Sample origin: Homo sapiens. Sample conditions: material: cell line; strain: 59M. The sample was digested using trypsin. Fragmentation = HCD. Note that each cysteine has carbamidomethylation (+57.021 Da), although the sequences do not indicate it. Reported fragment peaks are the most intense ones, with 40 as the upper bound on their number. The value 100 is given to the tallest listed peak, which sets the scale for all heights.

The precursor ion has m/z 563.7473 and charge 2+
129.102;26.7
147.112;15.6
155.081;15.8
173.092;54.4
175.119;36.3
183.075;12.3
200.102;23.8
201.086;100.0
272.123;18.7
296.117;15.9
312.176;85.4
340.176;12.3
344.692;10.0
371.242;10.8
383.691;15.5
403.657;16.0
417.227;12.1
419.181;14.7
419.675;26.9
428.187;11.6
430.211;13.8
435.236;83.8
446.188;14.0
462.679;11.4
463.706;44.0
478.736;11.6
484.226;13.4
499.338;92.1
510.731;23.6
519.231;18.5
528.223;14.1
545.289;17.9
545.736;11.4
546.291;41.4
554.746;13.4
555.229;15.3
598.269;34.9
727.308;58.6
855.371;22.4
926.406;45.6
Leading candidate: AEAQENGDHR 0.99
PTMs: none
Mass error: +0.1 ppm
Intensity explained: 57%
Source protein: Forkhead box protein K2 (FOXK2, Q01167)
Location: 513-522
Organism: Homo sapiens
Neutral mass: 1125.480 Da
Residues the ladder does not order: G7-D8
Assignments:
- 175.119: y1
- 312.176: y2
- 484.226: y4
- 598.269: y5
- 727.308: y6
- 855.371: y7
- 428.187: y7(2+)
- 926.406: y8
- 463.706: y8(2+)
- 528.223: y9(2+)
- 201.086: b2
- 272.123: b3
- 419.181: y7-18(2+)
- 419.675: y7-17(2+)
- 183.075: b2-18
- 173.092: a2
- 554.746: parent-18(2+)
- 555.229: parent-17(2+)
- 200.102: AQ internal